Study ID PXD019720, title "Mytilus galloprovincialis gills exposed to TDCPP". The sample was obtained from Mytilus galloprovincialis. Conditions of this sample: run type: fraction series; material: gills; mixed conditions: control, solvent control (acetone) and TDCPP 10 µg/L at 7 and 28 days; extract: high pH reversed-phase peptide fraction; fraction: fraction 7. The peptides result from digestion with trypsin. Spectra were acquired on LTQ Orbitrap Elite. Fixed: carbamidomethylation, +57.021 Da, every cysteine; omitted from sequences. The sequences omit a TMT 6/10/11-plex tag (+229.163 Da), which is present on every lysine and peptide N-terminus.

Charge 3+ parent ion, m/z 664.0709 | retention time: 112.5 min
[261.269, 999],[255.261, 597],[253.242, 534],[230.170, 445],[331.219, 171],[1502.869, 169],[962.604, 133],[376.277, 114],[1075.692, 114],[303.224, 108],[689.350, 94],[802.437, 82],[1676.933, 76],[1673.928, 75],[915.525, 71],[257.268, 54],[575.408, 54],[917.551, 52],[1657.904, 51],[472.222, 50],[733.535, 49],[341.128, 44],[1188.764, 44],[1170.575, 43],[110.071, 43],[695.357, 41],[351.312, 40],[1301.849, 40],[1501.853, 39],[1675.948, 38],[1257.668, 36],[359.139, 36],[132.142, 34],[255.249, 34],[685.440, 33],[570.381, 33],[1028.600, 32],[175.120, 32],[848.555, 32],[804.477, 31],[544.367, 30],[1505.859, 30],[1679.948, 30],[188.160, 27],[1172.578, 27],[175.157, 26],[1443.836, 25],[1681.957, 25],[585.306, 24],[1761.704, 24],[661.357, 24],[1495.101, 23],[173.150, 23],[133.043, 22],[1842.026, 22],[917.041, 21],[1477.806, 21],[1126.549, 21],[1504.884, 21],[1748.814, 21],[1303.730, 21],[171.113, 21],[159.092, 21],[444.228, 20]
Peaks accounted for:
376.277	y1
733.535	y2
848.555	y3
962.604	y4
1075.692	y5
1188.764	y6
1301.849	y7
331.219	b1
689.350	b4
802.437	b5
915.525	b6
1028.600	b7
1257.668	b9
303.224	a1
661.357	a4
341.128	int(PTC-H2O)
359.139	int(PTC)
472.222	int(PTCL)
585.306	int(PTCLL)
133.043	Imm-C(cam)
230.170	tag ion
Likeliest peptide: TPTCLLLNDKK - 99%
Mods: only the fixed ones
Chemical formula: C80[13C]12H159N18[15N]3O24S
Measured neutral mass: 1989.191 Da
Residues whose order the peaks leave open: P2-C4